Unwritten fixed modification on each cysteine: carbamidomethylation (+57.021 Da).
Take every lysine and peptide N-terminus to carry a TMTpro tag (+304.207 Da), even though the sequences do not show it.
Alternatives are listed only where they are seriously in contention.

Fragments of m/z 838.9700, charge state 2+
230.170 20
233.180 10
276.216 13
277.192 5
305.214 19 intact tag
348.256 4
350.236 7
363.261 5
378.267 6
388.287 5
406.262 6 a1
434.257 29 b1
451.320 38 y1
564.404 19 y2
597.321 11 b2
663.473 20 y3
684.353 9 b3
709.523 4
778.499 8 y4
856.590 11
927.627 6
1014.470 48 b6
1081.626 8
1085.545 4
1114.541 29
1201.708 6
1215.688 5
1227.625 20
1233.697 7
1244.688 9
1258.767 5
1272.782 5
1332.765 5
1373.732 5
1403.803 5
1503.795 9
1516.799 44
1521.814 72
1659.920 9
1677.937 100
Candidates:
* EYSSQDVIK [very high]
Protein: WD repeat-containing protein 1 (WDR1, A0A9F3QVT1); Order not fixed by the main ion series: S4-Q5

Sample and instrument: Taxon: Python bivittatus. Sample details: material: heart ventricle tissue; mixed: pooled feeding timepoints (TMT multiplex). Proteins were cut into peptides with trypsin. Recorded on Q Exactive HF-X. The peak lists were processed by MaxQuant, which moves fragments of known charge to their 1+ m/z.